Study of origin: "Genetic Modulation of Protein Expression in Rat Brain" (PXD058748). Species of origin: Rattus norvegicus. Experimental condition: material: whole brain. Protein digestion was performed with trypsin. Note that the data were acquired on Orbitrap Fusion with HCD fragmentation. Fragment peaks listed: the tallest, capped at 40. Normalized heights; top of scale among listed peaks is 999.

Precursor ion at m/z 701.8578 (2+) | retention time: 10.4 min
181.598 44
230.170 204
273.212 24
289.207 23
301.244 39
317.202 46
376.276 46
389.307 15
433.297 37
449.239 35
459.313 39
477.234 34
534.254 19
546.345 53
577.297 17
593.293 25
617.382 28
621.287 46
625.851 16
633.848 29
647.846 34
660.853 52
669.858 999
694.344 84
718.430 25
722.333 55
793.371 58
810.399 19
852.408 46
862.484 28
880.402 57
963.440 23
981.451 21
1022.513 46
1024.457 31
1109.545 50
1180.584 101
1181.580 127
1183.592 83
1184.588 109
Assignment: [+229.1629]-SC[+57.0215]GSTASM[+15.9949]K[+229.1629] (prob. 90%)
PTMs: a TMT 6/10/11-plex tag on the N-terminus, carbamidomethylation on C2, oxidation on M8 and a TMT 6/10/11-plex tag on K9
Molecular formula: C50[13C]8H101N13[15N]2O20S2
Monoisotopic mass: 1401.6998 Da
Precursor mass error: +0.9 ppm
Matched intensity: 70%
Bonds covered: 8 of 8
From protein: Rho GTPase activating protein 32 (Arhgap32, A0ABK0LN08)
Protein positions: 103-111
Protein's organism: Rattus norvegicus
Assignments: 230.170: cleaved tag, 289.207: a1, 317.202: b1, 376.276: y1, 449.239: a2, 459.313: y2-CH4SO, 477.234: b2, 534.254: b3, 546.345: y3-CH4SO, 593.293: a4, 617.382: y4-CH4SO, 621.287: b4, 669.858: parent-CH4SO²⁺, 694.344: a5, 718.430: y5-CH4SO, 722.333: b5, 793.371: b6, 852.408: a7, 862.484: y7-CH4SO, 880.402: b7, 963.440: b8-CH4SO, 1022.513: y8-CH4SO